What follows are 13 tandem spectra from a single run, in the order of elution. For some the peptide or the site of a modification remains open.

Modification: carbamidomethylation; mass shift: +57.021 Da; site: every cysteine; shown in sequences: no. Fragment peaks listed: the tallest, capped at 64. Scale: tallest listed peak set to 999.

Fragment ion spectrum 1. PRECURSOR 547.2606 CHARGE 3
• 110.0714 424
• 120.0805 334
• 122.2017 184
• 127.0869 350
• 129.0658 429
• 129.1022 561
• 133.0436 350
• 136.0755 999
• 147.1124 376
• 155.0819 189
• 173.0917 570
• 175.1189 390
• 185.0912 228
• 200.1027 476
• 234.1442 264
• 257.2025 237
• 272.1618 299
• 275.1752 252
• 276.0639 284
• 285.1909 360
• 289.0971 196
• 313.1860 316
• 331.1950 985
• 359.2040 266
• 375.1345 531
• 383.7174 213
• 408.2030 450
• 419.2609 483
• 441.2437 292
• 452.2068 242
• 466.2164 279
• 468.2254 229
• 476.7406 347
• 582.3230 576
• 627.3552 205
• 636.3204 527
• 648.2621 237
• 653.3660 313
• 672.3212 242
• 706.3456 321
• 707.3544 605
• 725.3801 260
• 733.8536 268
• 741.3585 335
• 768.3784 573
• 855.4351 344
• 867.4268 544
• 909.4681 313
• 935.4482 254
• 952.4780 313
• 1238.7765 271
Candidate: AGALQCSPSDAYTK[Carbamyl]K (prob. 0.90)
Measured neutral mass: 1638.760 Da
Fragment annotation: 129.0658 b2 | 129.1022 y1-H2O | 133.0436 immonium C(cam) | 136.0755 immonium Y | 147.1124 y1 | 200.1027 b3 | 285.1909 a4 | 313.1860 b4 | 419.2609 y3 | 441.2437 b5 | 468.2254 y8-NH3^2 | 476.7406 y8^2 | 582.3230 y4 | 653.3660 y5 | 768.3784 y6 | 935.4482 y8-NH3 | 952.4780 y8

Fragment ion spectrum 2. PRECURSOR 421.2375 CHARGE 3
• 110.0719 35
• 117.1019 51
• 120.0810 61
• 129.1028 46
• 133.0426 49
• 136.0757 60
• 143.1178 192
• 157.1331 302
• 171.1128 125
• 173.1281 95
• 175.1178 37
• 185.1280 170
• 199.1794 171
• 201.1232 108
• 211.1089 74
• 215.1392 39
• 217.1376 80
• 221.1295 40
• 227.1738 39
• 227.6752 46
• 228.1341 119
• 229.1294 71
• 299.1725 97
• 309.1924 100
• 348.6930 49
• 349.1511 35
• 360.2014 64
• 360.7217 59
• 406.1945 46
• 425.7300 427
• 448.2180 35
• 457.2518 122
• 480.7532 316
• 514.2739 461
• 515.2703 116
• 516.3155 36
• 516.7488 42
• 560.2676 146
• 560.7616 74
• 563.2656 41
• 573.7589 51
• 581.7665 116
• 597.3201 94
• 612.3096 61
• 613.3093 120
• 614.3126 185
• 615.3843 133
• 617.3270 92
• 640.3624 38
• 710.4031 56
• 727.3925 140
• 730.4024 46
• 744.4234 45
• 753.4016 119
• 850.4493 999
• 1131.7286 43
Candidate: IAVQPGT[Dehydrated]VGPQGR (prob. 0.85); else something else (prob. 0.15)
Measured neutral mass: 1260.691 Da
Fragment annotation: 143.1178 AV-CO internal | 157.1331 a2 | 171.1128 AV internal | 175.1178 y1 | 185.1280 b2 | 228.1341 VQ internal | 229.1294 y4^2 | 299.1725 AVQ internal | 348.6930 y7^2 | 360.2014 y3 | 425.7300 y9^2 | 457.2518 y4 | 480.7532 y10-H2O^2 | 514.2739 y5 | 753.4016 y8 | 850.4493 y9

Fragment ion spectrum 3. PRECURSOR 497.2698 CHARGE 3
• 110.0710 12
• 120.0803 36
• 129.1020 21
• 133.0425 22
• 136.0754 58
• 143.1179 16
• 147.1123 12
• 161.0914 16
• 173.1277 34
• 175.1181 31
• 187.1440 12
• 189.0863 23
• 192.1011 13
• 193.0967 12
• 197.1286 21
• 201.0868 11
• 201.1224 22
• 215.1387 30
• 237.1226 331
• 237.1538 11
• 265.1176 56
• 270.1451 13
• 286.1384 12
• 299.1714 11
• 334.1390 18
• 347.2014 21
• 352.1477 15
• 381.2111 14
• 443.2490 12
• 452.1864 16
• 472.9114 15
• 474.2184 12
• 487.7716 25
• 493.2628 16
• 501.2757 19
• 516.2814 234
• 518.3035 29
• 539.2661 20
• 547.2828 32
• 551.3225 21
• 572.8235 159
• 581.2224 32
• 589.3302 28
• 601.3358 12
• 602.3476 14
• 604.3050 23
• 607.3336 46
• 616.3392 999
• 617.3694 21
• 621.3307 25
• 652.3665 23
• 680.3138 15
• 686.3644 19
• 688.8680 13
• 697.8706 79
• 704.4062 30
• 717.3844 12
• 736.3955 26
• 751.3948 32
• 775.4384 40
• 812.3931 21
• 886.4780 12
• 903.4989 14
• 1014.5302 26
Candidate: STVEGIQASVK[Carbamyl]TAR (prob. 0.40); else something else (prob. 0.60)
Measured neutral mass: 1488.788 Da
Fragment annotation: 161.0914 a2 | 175.1181 y1 | 189.0863 b2 | 270.1451 b3-H2O | 347.2014 y3 | 443.2490 y8-H2O^2 | 474.2184 b5 | 501.2757 y4-NH3 | 518.3035 y4 | 617.3694 y5 | 704.4062 y6 | 775.4384 y7 | 886.4780 y8-NH3 | 903.4989 y8

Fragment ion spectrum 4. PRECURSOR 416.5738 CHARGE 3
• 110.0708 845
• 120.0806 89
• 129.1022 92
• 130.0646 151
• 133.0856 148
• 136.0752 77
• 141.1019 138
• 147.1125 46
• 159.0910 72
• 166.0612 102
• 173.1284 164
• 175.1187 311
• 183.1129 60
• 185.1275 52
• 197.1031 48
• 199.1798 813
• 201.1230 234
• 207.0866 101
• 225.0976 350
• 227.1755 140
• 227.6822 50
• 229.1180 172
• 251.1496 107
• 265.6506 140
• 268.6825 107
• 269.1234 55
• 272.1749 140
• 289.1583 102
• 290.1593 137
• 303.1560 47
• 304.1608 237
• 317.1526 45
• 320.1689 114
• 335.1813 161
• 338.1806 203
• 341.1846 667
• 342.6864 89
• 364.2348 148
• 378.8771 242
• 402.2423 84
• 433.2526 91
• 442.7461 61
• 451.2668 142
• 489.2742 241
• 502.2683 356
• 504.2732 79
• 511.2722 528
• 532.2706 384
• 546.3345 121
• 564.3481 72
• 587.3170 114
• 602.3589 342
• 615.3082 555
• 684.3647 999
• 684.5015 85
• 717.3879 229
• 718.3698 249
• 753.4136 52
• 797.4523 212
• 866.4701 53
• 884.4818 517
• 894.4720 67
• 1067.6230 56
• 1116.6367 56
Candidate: LIHSLPT[Dehydrated]SLER (prob. 0.85); else something else (prob. 0.15)
Measured neutral mass: 1246.700 Da
Fragment annotation: 110.0708 immonium H | 173.1284 SL-CO internal | 175.1187 y1 | 183.1129 SL-H2O internal | 197.1031 HS-CO internal | 199.1798 a2 | 201.1230 SL internal | 207.0866 HS-H2O internal | 225.0976 HS internal | 227.1755 b2 | 251.1496 IH internal | 304.1608 y2 | 320.1689 IHS-H2O internal | 338.1806 IHS internal | 341.1846 y9^3 | 342.6864 y6^2 | 364.2348 b3 | 378.8771 y10^3 | 433.2526 b4-H2O | 442.7461 y8^2 | 451.2668 b4 | 502.2683 y9-H2O^2 | 504.2732 y4 | 511.2722 y9^2 | 546.3345 b5-H2O | 564.3481 b5 | 587.3170 y5 | 684.3647 y6 | 797.4523 y7 | 866.4701 y8-H2O | 884.4818 y8

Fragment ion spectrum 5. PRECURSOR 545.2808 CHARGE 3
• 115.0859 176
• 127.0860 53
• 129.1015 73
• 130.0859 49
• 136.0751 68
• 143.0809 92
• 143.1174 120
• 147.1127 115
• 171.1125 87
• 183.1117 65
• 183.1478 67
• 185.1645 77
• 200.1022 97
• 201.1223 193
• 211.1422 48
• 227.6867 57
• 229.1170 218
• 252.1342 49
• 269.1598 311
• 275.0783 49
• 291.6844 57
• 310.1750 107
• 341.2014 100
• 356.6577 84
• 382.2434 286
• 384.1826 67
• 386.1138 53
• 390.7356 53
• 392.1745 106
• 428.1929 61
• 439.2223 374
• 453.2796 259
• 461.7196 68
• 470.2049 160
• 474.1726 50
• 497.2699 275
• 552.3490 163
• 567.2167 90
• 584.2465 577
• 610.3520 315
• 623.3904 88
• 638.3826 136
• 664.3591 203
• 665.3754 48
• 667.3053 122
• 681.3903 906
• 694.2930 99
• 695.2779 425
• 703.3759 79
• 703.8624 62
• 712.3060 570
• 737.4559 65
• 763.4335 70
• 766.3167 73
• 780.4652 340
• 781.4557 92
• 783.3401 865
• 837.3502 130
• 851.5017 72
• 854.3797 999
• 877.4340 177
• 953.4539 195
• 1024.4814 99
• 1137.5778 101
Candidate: LDPK[Carbamyl]IAVAAQNCYK (prob. 0.85); else something else (prob. 0.15)
Measured neutral mass: 1632.821 Da
Fragment annotation: 115.0859 AA-CO internal | 129.1015 y1-H2O | 130.0859 y1-NH3 | 136.0751 immonium Y | 143.0809 AA internal | 143.1174 AV-CO internal | 147.1127 y1 | 171.1125 AV internal | 200.1022 AQ internal | 201.1223 a2 | 229.1170 b2 | 269.1598 PK[Carbamyl] internal | 275.0783 NC internal | 310.1750 y2 | 341.2014 b6^2 | 356.6577 y5^2 | 382.2434 PK[Carbamyl]I internal | 390.7356 b7^2 | 392.1745 y6^2 | 453.2796 PK[Carbamyl]IA internal | 470.2049 y3 | 474.1726 AQNC internal | 497.2699 b4 | 552.3490 PK[Carbamyl]IAV internal | 567.2167 y4-NH3 | 584.2465 y4 | 610.3520 b5 | 664.3591 b6-NH3 | 681.3903 b6 | 695.2779 y5-NH3 | 703.3759 y12^2 | 712.3060 y5 | 763.4335 b7-NH3 | 766.3167 y6-NH3 | 780.4652 b7 | 783.3401 y6 | 837.3502 y7-NH3 | 851.5017 b8 | 854.3797 y7 | 953.4539 y8 | 1024.4814 y9 | 1137.5778 y10

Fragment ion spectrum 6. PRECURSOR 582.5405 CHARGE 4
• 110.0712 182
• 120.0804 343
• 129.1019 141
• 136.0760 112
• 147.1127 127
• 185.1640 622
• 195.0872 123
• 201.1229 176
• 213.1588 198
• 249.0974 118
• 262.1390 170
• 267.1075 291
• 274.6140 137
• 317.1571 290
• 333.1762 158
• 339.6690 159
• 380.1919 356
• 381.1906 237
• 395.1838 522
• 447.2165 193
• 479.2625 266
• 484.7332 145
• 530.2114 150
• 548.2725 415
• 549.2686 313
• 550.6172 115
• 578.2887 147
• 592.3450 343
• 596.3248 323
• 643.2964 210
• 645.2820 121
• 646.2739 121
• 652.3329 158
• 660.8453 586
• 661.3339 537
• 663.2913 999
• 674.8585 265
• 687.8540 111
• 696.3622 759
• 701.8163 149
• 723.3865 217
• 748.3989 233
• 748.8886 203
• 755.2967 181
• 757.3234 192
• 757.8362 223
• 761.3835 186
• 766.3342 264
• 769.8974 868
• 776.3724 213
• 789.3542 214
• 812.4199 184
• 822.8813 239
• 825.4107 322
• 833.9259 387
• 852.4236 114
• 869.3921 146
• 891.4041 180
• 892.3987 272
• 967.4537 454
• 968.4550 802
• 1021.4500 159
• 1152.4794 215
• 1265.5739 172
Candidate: GHEHSIQFAEMK[Carbamyl]LRPSNFR (prob. 0.85); else something else (prob. 0.15)
Measured neutral mass: 2326.133 Da
Fragment annotation: 110.0712 immonium H | 120.0804 immonium F | 195.0872 b2 | 274.6140 b5^2 | 395.1838 b7^2 | 530.2114 b5-H2O | 578.2887 precursor-NH3^4 | 596.3248 y9^2 | 643.2964 b6-H2O | 652.3329 y10-NH3^2 | 660.8453 y10^2 | 687.8540 y11-NH3^2 | 696.3622 y11^2 | 761.3835 y12-NH3^2 | 769.8974 y12^2 | 776.3724 b13^2 | 789.3542 b7 | 825.4107 y13-NH3^2 | 833.9259 y13^2

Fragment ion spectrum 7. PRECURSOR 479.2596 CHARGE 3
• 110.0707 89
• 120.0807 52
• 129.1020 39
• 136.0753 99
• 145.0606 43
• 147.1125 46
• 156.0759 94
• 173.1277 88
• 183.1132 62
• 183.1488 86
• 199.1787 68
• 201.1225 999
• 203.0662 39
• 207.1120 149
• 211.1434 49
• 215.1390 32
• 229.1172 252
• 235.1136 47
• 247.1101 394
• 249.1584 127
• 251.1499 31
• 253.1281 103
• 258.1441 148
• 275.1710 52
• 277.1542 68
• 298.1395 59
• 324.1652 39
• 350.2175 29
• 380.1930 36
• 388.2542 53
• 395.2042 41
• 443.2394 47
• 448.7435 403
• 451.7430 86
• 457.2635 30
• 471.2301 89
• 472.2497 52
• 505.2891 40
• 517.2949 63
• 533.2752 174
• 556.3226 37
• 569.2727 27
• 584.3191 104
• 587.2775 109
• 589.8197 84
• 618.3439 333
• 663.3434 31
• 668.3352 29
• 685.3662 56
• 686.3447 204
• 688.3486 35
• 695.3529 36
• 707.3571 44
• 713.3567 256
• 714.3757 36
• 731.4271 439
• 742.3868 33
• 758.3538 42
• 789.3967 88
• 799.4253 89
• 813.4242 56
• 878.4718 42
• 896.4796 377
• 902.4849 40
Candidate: SGLIYLTNHIAPH (prob. 0.99)
Measured neutral mass: 1434.757 Da
Termini: one end was not made by the enzyme
Fragment annotation: 110.0707 immonium H | 136.0753 immonium Y | 145.0606 b2 | 156.0759 y1 | 253.1281 y2 | 258.1441 b3 | 324.1652 y3 | 395.2042 y7^2 | 451.7430 y8^2 | 533.2752 y9^2 | 589.8197 y10^2 | 688.3486 y6 | 789.3967 y7 | 902.4849 y8

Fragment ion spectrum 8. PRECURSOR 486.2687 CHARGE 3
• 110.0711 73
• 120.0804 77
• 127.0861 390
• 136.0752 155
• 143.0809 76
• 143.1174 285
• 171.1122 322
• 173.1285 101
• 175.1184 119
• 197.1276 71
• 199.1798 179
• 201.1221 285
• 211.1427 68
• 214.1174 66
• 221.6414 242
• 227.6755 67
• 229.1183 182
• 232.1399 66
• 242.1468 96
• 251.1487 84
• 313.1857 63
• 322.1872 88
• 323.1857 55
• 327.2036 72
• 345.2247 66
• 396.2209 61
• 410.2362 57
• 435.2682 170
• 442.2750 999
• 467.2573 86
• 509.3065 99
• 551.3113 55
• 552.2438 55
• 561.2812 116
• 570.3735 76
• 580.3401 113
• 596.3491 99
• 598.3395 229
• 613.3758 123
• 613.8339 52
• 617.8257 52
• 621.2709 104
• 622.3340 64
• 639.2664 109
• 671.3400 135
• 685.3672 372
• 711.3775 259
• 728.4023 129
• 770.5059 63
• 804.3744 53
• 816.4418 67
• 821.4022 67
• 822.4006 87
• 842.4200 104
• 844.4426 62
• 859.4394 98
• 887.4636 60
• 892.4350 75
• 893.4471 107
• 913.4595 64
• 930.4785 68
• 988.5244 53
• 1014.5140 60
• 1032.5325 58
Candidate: VAAALTAMDK[Carbamyl]PLGR (prob. 0.90)
Measured neutral mass: 1455.784 Da
Fragment annotation: 143.0809 AA internal | 143.1174 a2 | 171.1122 b2 | 175.1184 y1 | 211.1427 PL internal | 214.1174 AAA internal | 221.6414 y4^2 | 232.1399 y2 | 242.1468 b3 | 313.1857 b4 | 327.2036 AAAL internal | 345.2247 y3 | 442.2750 y4 | 509.3065 b6-H2O | 580.3401 b7-H2O | 596.3491 y5-NH3 | 613.3758 y5 | 711.3775 b8-H2O | 728.4023 y6 | 842.4200 y7-NH3 | 859.4394 y7 | 913.4595 y8-NH3 | 930.4785 y8

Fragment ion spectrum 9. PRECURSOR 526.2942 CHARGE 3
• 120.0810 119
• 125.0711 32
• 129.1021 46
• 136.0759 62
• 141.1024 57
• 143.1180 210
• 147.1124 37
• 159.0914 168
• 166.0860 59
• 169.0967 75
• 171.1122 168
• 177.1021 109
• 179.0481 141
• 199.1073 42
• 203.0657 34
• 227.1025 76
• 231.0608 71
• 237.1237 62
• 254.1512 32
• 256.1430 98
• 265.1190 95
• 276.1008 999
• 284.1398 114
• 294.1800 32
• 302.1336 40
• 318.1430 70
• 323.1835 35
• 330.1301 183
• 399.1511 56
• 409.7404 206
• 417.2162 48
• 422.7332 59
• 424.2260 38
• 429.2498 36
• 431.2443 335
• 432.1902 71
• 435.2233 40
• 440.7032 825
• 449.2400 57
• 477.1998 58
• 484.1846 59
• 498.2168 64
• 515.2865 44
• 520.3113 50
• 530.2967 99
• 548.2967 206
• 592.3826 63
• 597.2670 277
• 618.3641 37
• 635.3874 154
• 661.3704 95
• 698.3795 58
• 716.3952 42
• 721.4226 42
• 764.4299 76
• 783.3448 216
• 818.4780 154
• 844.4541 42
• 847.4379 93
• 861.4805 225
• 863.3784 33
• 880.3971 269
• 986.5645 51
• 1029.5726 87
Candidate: VATYLPAPEGLK[Carbamyl]FK (prob. 0.90)
Measured neutral mass: 1575.861 Da
Fragment annotation: 120.0810 immonium F | 129.1021 y1-H2O | 136.0759 immonium Y | 143.1180 a2 | 147.1124 y1 | 171.1122 b2 | 254.1512 b3-H2O | 294.1800 y2 | 417.2162 b4-H2O | 422.7332 y7-NH3^2 | 431.2443 y7^2 | 435.2233 b4 | 449.2400 ATYL internal | 515.2865 y9^2 | 530.2967 b5-H2O | 618.3641 y5-NH3 | 635.3874 y5 | 698.3795 b7-H2O | 716.3952 b7 | 764.4299 y6 | 844.4541 y7-NH3 | 861.4805 y7 | 1029.5726 y9

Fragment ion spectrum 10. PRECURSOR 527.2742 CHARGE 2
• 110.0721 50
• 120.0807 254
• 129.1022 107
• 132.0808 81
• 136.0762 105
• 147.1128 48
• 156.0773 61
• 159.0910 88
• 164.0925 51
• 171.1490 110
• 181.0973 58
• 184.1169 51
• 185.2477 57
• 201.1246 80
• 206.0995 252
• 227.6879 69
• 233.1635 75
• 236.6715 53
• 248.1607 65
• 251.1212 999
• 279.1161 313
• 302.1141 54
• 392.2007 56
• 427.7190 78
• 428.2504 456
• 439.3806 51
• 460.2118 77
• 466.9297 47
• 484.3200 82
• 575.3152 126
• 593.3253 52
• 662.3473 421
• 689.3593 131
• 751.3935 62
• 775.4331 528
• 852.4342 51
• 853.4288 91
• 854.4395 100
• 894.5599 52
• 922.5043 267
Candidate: MFLSFPT[Dehydrated]TK (prob. 0.80); else MFLSFPTT[Dehydrated]K (prob. 0.05)
These differ only in where the modification sits.
Measured neutral mass: 1052.534 Da
Fragment annotation, taking the likeliest candidate: 120.0807 immonium F | 129.1022 y1-H2O | 147.1128 y1 | 181.0973 PT[Dehydrated] internal | 201.1246 LS internal | 248.1607 y2 | 251.1212 a2 | 279.1161 b2 | 392.2007 b3 | 428.2504 y4 | 575.3152 y5 | 662.3473 y6 | 775.4331 y7 | 922.5043 y8

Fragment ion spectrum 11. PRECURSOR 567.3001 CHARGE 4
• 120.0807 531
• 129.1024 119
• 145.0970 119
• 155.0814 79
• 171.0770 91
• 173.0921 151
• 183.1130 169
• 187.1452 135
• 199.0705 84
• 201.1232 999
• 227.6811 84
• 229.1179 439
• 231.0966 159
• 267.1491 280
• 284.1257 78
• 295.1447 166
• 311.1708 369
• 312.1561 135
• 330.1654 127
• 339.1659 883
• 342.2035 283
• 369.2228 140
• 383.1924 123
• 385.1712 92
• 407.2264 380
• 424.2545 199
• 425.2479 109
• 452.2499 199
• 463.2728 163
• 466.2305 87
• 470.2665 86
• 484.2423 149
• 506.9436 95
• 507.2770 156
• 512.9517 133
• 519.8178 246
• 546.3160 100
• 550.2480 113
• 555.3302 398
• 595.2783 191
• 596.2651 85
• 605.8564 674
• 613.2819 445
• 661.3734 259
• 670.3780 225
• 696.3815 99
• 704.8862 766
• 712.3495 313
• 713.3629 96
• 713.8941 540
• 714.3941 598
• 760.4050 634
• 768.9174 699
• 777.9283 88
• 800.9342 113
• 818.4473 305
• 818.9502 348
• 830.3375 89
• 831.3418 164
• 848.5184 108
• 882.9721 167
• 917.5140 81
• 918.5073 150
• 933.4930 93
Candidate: DLTATEVQS[Dehydrated]ETALLTWRPPR (prob. 0.50); else DLTATEVQSE[Dehydrated]TALLTWRPPR (prob. 0.35); else something else (prob. 0.15)
These differ only in where the modification sits.
Measured neutral mass: 2265.171 Da
Fragment annotation, taking the likeliest candidate: 145.0970 TA-CO internal | 155.0814 TA-H2O internal | 171.0770 S[Dehydrated]E-CO internal | 173.0921 TA internal | 199.0705 S[Dehydrated]E internal | 201.1232 a2 | 229.1179 b2 | 231.0966 TE internal | 312.1561 b3-H2O | 330.1654 b3 | 369.2228 y3 | 383.1924 b4-H2O | 463.2728 y7^2 | 470.2665 y12^3 | 484.2423 b5-H2O | 512.9517 y13^3 | 519.8178 y8^2 | 555.3302 y9^2 | 605.8564 y10^2 | 613.2819 b6-H2O | 661.3734 y11-H2O^2 | 670.3780 y11^2 | 696.3815 y12-NH3^2 | 704.8862 y12^2 | 712.3495 b7-H2O | 760.4050 y13-NH3^2 | 768.9174 y13^2 | 818.4473 y14^2 | 818.9502 y14^2 isotope | 882.9721 y15^2 | 933.4930 y16^2

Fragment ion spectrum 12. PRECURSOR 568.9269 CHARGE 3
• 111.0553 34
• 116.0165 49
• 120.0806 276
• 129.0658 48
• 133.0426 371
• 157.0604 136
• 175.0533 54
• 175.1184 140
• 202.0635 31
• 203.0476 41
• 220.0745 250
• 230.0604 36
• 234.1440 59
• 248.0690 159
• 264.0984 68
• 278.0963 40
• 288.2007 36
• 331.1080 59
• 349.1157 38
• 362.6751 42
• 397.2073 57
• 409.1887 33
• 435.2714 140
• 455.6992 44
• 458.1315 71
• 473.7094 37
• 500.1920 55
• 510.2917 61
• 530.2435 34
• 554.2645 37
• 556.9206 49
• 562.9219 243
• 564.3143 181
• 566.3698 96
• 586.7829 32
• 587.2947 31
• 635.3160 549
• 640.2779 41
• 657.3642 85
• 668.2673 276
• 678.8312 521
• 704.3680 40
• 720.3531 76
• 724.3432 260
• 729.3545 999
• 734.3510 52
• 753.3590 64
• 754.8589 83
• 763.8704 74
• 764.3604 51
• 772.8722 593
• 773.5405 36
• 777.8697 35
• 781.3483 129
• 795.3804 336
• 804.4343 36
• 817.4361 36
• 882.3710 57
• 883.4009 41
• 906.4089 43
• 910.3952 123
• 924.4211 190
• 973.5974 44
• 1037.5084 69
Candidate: no reliable match
Measured neutral mass: 1703.759 Da

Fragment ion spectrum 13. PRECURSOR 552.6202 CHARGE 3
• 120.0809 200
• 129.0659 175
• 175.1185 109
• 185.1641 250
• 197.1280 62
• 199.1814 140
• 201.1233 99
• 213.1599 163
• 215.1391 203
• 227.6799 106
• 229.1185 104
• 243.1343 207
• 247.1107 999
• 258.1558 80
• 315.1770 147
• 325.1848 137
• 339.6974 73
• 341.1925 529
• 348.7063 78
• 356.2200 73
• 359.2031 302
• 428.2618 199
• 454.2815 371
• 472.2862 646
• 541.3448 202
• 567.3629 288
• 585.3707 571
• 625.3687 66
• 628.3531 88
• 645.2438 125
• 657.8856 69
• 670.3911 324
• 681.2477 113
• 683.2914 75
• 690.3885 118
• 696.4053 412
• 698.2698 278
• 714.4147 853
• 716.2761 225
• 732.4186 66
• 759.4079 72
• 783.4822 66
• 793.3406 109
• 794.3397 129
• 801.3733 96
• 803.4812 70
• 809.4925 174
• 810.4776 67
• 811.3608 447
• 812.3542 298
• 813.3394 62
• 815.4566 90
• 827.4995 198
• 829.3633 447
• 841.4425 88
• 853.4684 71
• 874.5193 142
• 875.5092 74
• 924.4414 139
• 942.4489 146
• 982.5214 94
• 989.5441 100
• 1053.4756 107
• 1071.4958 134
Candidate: GAGTNEDALIEILTT[Dehydrated]R (prob. 0.80); else GAGTNEDALIEILT[Dehydrated]TR (prob. 0.10)
These differ only in where the modification sits.
Measured neutral mass: 1654.839 Da
Fragment annotation, taking the likeliest candidate: 129.0659 b2 | 175.1185 y1 | 197.1280 LT-H2O internal | 215.1391 LT internal | 243.1343 IE internal | 258.1558 y2 | 341.1925 y3-H2O | 348.7063 y6-H2O^2 | 356.2200 LIE internal | 359.2031 y3 | 454.2815 y4-H2O | 472.2862 y4 | 567.3629 y5-H2O | 585.3707 y5 | 628.3531 y11^2 | 645.2438 b7 | 696.4053 y6-H2O | 698.2698 b8-H2O | 714.4147 y6 | 716.2761 b8 | 801.3733 a9 | 809.4925 y7-H2O | 810.4776 y7-NH3 | 811.3608 b9-H2O | 827.4995 y7 | 829.3633 b9 | 924.4414 b10-H2O | 942.4489 b10 | 1053.4756 b11-H2O | 1071.4958 b11

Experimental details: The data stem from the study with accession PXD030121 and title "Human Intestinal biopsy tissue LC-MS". Organism: Homo sapiens. Sample conditions: material: colon biopsy tissue; clinical group: severe ulcerative colitis; treatment: none (no infliximab history). Proteins were cut into peptides with trypsin. Recorded with HCD fragmentation (instrument: Orbitrap Exploris 480).